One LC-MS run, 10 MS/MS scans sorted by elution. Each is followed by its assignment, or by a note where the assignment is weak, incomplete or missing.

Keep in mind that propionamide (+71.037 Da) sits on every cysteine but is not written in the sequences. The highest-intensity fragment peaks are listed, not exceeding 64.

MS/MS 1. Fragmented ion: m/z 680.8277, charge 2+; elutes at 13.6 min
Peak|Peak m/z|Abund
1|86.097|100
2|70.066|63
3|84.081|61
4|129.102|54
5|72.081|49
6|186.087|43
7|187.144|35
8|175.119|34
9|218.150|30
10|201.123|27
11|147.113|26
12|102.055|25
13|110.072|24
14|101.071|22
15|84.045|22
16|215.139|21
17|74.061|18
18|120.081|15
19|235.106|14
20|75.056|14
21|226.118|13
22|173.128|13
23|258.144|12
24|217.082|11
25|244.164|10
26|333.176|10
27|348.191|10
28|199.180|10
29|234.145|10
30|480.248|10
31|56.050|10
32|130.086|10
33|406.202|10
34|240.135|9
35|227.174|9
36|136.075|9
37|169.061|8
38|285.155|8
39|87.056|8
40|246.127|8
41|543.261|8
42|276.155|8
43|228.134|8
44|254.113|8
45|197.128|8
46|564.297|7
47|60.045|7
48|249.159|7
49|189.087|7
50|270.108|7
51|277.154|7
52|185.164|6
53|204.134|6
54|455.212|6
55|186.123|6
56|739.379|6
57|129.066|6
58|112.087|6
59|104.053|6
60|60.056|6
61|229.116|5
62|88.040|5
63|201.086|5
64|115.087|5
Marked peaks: y1+ +R at 175.119, y4+ +SGS at 406.202, y5+ +H at 543.261, b2+ +GQ at 186.087, b3+ +V at 285.155, y7-CH4SO+ at 739.379, b2-NH3+ at 169.061, immonium S at 60.045, immonium V at 72.081, immonium Q-NH3 at 84.045, immonium L/I at 86.097, immonium Q at 101.071, immonium M at 104.053, immonium H at 110.072, immonium R-NH3 at 112.087
Proposed sequence: GQVCVM(+15.99)IHSGSR
Conf.: fairly confident
Competing matches: none
Mods: oxidation on M6; Monoisotopic mass: 1359.6387 Da; From protein: RNA-splicing ligase RtcB homolog (RTCB, Q9Y3I0); Order taken from the database: G1-Q2, C4-I7, S9-S11

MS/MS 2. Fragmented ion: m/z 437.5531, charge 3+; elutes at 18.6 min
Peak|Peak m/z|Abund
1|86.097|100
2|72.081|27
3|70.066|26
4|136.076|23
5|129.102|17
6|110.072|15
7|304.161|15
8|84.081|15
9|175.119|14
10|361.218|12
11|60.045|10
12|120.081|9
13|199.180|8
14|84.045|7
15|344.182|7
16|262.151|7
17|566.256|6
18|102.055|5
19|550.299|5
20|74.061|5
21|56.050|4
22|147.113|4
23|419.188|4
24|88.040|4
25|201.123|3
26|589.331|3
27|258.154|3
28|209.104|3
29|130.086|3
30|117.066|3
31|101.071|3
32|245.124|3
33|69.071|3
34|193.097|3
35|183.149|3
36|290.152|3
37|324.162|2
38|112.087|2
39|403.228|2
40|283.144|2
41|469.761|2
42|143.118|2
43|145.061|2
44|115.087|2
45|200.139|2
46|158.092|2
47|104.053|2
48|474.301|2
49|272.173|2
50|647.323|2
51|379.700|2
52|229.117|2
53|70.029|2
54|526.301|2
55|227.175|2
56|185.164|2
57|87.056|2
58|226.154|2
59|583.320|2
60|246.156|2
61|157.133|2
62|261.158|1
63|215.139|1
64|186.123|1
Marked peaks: y1+ +R at 175.119, y2+ +S at 262.151, y3+ +V at 361.218, y4+ +I at 474.301, y5+ +D at 589.331, b2+ +AK at 200.139, y1-NH3+ at 158.092, y2-NH3+ at 245.124, immonium S at 60.045, immonium V at 72.081, immonium K-NH3 at 84.081, immonium L/I at 86.097, immonium D at 88.040, immonium M at 104.053, immonium R-NH3 at 112.087
Proposed sequence: AKM(+15.99)M(+15.99)LDDIVSR
Conf.: confident
Competing matches: none
Mods: oxidation on M3 and oxidation on M4; Monoisotopic mass: 1309.6370 Da; From protein: Far upstream element-binding protein 2 (KHSRP, Q92945); Order taken from the database: A1-K2, M3-D6

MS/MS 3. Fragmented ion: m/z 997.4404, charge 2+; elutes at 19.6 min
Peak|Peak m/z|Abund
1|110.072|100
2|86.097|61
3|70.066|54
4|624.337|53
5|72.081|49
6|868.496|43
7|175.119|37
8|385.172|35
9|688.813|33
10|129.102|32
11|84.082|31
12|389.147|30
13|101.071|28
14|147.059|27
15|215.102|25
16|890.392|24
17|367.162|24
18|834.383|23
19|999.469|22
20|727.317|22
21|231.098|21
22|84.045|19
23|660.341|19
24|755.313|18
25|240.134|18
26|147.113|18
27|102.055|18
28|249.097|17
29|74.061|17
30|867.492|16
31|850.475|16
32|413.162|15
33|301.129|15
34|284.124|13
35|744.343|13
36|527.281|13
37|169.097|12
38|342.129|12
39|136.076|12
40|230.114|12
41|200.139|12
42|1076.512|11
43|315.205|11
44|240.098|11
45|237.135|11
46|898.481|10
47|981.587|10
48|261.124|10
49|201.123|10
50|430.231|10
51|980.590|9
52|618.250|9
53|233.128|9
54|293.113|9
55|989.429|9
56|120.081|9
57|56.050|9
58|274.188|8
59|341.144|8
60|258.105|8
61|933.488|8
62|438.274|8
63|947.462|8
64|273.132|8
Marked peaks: y1+ +R at 175.119, y2+ +V at 274.188, y6+ at 660.341, y7+ +C at 834.383, y8+ +L at 947.462, y9+ +E at 1076.512, y11++ +HY at 688.813, y14++ +CTQ at 890.392, b2+ +VD at 215.102, b3+ +C at 389.147, b5+ +TQ at 618.250, b6+ +H at 755.313, y12-NH3++ at 744.343, a6+ at 727.317, immonium V at 72.081, immonium T at 74.061, immonium E-H2O at 84.045, immonium L/I at 86.097, immonium Q at 101.071, immonium E at 102.055, immonium H at 110.072, immonium Y at 136.076
Proposed sequence: VDCTQHYELCSGNQVR
Conf.: confident
Competing matches: none
Mods: only the fixed ones; Monoisotopic mass: 1992.8782 Da; From protein: Thioredoxin domain-containing protein 5 (TXNDC5, Q8NBS9); Order taken from the database: V1-D2, T4-Q5, S11-Q14

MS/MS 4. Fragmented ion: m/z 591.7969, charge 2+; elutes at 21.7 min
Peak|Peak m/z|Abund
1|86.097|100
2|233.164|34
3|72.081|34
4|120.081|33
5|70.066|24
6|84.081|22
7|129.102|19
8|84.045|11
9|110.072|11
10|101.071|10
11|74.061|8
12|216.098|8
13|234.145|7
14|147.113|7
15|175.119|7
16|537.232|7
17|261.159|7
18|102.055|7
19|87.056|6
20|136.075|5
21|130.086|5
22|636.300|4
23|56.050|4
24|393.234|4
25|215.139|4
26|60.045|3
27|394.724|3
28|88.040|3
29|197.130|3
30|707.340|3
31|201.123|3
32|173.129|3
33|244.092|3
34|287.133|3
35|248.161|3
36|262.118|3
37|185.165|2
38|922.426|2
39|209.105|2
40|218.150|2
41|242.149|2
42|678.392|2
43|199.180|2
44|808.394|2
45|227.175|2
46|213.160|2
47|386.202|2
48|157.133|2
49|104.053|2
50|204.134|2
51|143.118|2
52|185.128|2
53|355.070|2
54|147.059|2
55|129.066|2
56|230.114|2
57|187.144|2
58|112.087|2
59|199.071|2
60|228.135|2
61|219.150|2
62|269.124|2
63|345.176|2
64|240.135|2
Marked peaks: y1+ +K at 147.113, y2+ +S at 234.145, y4+ +CE at 537.232, y5+ +V at 636.300, y6+ +A at 707.340, y7+ +T at 808.394, y8+ +N at 922.426, b2+ +LF at 261.159, y1-H2O+ at 129.102, y1-NH3+ at 130.086, y3-H2O+ at 345.176, a2+ at 233.164, int(NT) at 216.098, int(FN) at 262.118, int(NTA-H2O) at 269.124, int(NTA) at 287.133, int(NTAV) at 386.202, immonium S at 60.045, immonium V at 72.081, immonium T at 74.061, immonium E-H2O at 84.045, immonium K-NH3 at 84.081, immonium L/I at 86.097, immonium N at 87.056, immonium E at 102.055, immonium F at 120.081
Proposed sequence: LFNTAVCESK
Conf.: confident
Competing matches: none
Mods: only the fixed ones; Monoisotopic mass: 1181.5751 Da; From protein: N-alpha-acetyltransferase 15, NatA auxiliary subunit (NAA15, Q9BXJ9); Order taken from the database: L1-F2, C7-E8

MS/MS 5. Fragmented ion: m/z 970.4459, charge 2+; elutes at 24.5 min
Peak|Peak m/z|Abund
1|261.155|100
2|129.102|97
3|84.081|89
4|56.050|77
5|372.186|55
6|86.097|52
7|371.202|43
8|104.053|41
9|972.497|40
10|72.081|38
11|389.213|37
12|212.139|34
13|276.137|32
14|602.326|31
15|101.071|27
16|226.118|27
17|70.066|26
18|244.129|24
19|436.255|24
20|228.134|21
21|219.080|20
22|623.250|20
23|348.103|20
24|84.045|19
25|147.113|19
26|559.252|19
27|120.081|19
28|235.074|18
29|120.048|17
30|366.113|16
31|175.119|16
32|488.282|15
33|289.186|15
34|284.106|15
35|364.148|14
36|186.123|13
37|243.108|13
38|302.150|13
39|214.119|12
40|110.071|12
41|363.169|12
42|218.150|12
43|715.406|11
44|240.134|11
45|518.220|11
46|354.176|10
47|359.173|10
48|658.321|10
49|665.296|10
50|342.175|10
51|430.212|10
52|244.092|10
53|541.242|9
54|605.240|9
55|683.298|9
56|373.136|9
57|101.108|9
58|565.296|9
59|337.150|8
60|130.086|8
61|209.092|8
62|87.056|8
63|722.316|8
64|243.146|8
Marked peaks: y1+ +K at 147.113, y2+ +N at 261.155, y3+ +Q at 389.213, y4+ +V at 488.282, y5+ +N at 602.326, y6+ +L at 715.406, b2+ +M(+15.99)S at 235.074, b3+ +M at 366.113, b5+ +KE at 623.250, b6+ +V at 722.316, y1-H2O+ at 129.102, y1-NH3+ at 130.086, y2-H2O+ at 243.146, y2-NH3+ at 244.129, y3-H2O+ at 371.202, y3-NH3+ at 372.186, b3-H2O+ at 348.103, b4-CH4SO+ at 430.212, b5-CH4SO+ at 559.252, b5-H2O+ at 605.240, b6-CH4SO+ at 658.321, a1+ at 120.048, int(NVQ) at 342.175, int(MLN) at 359.173, int(DEQ) at 373.136, immonium V at 72.081, immonium E-H2O at 84.045, immonium K-NH3 at 84.081, immonium L/I at 86.097, immonium N at 87.056, immonium Q at 101.071, immonium K at 101.108, immonium M at 104.053
Proposed sequence: M(+15.99)SMKEVDEQMLNVQNK
Conf.: fairly confident
Competing matches: MSM(+15.99)KEVDEQMLNVQNK, doubtful
Positional isomers that this scan does not fully resolve.
Mods: oxidation on M1; Monoisotopic mass: 1938.8849 Da; Order taken from the database: M1-S2, K4-E5, D7-M10

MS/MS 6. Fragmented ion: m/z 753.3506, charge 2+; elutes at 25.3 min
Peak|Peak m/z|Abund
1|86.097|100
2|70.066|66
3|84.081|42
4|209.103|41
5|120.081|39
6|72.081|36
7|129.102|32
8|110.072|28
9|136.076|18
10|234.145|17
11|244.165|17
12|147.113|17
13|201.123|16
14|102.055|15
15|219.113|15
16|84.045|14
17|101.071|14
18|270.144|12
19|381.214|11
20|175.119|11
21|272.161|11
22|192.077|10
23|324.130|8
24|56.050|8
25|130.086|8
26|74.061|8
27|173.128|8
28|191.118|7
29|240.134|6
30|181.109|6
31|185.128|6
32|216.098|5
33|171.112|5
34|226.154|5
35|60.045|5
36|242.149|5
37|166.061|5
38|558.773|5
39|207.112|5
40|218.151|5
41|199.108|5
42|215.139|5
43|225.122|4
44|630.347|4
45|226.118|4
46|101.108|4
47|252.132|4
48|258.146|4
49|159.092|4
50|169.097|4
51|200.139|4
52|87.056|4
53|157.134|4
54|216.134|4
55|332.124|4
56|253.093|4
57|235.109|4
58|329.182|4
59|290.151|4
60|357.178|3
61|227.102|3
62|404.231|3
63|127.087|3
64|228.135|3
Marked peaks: y1+ +K at 147.113, y2+ +S at 234.145, y3+ +F at 381.214, b2+ +AH at 209.103, b3+ +D at 324.130, y1-H2O+ at 129.102, y1-NH3+ at 130.086, y2-H2O+ at 216.134, a2+ at 181.109, int(AI-CO) at 157.134, int(AI) at 185.128, int(FS-CO) at 207.112, int(FS) at 235.109, int(HD) at 253.093, int(SAI) at 272.161, int(GAEV) at 357.178, immonium S at 60.045, immonium V at 72.081, immonium E-H2O at 84.045, immonium K-NH3 at 84.081, immonium L/I at 86.097, immonium K at 101.108, immonium E at 102.055, immonium H at 110.072, immonium F at 120.081
Proposed sequence: AHDGAEVCSAIFSK
Conf.: fairly confident
Competing matches: none
Mods: only the fixed ones; Monoisotopic mass: 1504.6980 Da; From protein: Cleavage stimulation factor subunit 1 (CSTF1, Q05048); Order taken from the database: A1-H2, G4-I11

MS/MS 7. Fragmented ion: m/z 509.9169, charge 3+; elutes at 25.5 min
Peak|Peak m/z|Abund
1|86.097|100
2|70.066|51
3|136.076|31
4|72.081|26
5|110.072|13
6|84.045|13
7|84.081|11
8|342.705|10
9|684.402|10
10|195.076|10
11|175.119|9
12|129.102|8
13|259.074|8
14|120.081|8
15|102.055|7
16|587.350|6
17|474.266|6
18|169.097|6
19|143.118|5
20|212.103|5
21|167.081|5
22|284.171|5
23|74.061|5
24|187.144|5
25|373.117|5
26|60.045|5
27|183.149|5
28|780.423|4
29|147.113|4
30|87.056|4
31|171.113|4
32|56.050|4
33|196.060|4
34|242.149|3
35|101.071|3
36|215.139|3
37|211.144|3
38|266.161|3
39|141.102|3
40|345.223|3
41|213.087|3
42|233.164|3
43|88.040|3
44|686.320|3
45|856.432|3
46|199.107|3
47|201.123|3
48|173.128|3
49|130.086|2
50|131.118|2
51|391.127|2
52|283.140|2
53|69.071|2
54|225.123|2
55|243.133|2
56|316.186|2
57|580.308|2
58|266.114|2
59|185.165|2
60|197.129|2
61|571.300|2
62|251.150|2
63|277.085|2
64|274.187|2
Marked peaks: y1+ +K at 147.113, y1++ at 74.061, y2+ +H at 284.171, y4+ +CL at 571.300, y7+ +GID at 856.432, b2+ +EM(+15.99) at 277.085, b3+ +N at 391.127, y1-H2O+ at 129.102, y1-NH3+ at 130.086, y2-H2O+ at 266.161, b2-CH4SO+ at 213.087, b2-H2O+ at 259.074, b3-H2O+ at 373.117, a1+ at 102.055, int(PA-CO) at 141.102, int(LG-CO) at 143.118, int(PA) at 169.097, int(LG) at 171.113, int(NP) at 212.103, int(ALG) at 242.149, int(LH) at 251.150, int(NPA) at 283.140, immonium P at 70.066, immonium E-H2O at 84.045, immonium K-NH3 at 84.081, immonium L/I at 86.097, immonium N at 87.056, immonium D at 88.040, immonium H at 110.072
Proposed sequence: EM(+15.99)NPALGIDCLHK
Conf.: confident
Competing matches: none
Mods: oxidation on M2; Monoisotopic mass: 1526.7221 Da; From protein: T-complex protein 1 subunit epsilon (CCT5, P48643); Order taken from the database: E1-M2, P4-L6, G7-D9, C10-L11
Probably co-isolated: GDYPLEAVR [z=2] - y1+ at 175.119, y2+ at 274.187, y3+ at 345.223, y4+ at 474.266, y5+ at 587.350, y6+ at 684.402

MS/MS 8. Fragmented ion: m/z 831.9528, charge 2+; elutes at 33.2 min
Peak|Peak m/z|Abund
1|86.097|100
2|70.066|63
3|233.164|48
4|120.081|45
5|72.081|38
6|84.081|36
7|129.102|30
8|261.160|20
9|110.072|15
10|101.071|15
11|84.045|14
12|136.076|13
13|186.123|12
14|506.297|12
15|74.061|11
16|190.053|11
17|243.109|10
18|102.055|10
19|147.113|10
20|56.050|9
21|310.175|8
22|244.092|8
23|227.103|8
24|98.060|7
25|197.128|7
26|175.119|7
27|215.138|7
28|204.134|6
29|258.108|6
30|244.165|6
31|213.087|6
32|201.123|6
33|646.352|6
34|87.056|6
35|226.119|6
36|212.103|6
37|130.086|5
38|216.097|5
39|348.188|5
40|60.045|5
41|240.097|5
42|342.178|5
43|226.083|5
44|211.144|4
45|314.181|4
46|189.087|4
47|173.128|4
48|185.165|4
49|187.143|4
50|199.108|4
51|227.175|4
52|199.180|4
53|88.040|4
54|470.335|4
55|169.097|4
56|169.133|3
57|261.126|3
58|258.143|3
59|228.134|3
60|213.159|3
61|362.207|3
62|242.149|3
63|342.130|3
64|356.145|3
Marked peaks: y1+ +K at 147.113, y2+ +G at 204.134, y4+ +GS at 348.188, y7+ +GLQ at 646.352, b2+ +GK at 186.123, b3+ +Q at 314.181, y1-H2O+ at 129.102, y1-NH3+ at 130.086, b2-NH3+ at 169.097, int(QNV) at 342.178, immonium S at 60.045, immonium V at 72.081, immonium Q-NH3 at 84.045, immonium K-NH3 at 84.081, immonium L/I at 86.097, immonium N at 87.056, immonium Q at 101.071, immonium F at 120.081
Proposed sequence: GKQNVIMFVGLQGSGK
Conf.: fairly confident
Competing matches: none
Mods: none; Monoisotopic mass: 1661.8923 Da; From protein: Signal recognition particle subunit SRP54 (SRP54, P61011); Order taken from the database: G1-K2, N4-V9, G10-Q12, G13-S14

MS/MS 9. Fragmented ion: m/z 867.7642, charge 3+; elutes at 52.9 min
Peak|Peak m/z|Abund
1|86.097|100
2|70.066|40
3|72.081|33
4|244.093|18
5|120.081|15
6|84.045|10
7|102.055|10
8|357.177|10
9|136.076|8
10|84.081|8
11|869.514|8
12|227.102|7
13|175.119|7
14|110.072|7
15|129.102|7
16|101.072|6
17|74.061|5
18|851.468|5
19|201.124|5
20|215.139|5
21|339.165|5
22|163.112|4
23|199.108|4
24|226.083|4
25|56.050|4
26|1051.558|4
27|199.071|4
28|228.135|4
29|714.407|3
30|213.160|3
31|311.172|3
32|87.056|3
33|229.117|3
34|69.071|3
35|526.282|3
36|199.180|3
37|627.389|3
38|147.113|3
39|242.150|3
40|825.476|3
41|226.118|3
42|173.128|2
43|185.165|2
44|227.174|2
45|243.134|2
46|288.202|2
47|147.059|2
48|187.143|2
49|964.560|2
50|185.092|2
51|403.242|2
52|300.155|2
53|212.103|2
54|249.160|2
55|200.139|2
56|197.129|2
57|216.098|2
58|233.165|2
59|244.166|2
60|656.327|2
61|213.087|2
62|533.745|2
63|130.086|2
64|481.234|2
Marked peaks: y1+ +R at 175.119, y2+ +I at 288.202, y8+ at 1051.558, y8++ at 526.282, b3+ +RVF at 403.242, b8++ at 533.745, b2-NH3++ at 120.081, int(PE-CO) at 199.108, int(LI-CO) at 199.180, int(LN-CO) at 200.139, int(EL-CO) at 215.139, int(PE) at 227.102, int(LI) at 227.174, int(LN) at 228.135, int(EL) at 243.134, immonium P at 70.066, immonium V at 72.081, immonium E-H2O at 84.045, immonium L/I at 86.097, immonium N at 87.056, immonium E at 102.055, immonium Y at 136.076
Proposed sequence: RVFIM(+15.99)DNCEELIPEYLNFIR
Conf.: fairly confident
Competing matches: none
Mods: oxidation on M5; Monoisotopic mass: 2600.2767 Da; From protein: Heat shock protein HSP 90-alpha (HSP90AA1, P07900); Order taken from the database: R1-F3, I4-C8, E9-I12, P13-F18

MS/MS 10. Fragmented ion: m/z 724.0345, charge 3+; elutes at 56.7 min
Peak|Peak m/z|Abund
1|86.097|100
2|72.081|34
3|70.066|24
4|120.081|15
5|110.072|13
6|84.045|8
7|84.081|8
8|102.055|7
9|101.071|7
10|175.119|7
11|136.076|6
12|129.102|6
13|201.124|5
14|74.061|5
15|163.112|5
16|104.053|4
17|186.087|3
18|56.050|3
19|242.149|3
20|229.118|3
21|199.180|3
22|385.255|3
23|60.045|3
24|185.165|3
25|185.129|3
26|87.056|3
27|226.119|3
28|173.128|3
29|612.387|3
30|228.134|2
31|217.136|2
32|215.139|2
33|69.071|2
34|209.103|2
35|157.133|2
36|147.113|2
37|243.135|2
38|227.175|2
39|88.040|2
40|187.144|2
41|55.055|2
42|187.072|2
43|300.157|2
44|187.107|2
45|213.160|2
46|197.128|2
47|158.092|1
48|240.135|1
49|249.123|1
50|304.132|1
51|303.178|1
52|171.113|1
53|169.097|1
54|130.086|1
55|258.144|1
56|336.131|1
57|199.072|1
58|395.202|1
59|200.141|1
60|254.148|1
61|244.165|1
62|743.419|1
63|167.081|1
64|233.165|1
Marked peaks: y1+ +K at 147.113, y1++ at 74.061, y2+ +P at 244.165, y3++ +P at 171.113, y1-H2O+ at 129.102, y1-NH3+ at 130.086, b2-H2O+ at 167.081, a1+ at 60.045, a3+ at 258.144, int(TTP) at 300.157, immonium P at 70.066, immonium V at 72.081, immonium E-H2O at 84.045, immonium K-NH3 at 84.081, immonium N at 87.056, immonium E at 102.055, immonium H at 110.072
Proposed sequence: SPTNTTPHVPAEGPEASRPPK
Conf.: tentative
Competing matches: none

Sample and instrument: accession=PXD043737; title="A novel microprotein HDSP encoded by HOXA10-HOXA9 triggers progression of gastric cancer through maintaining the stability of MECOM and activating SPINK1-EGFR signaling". The sample comes from Homo sapiens. Digestion was done with trypsin. Measured on Q Exactive HF (HCD).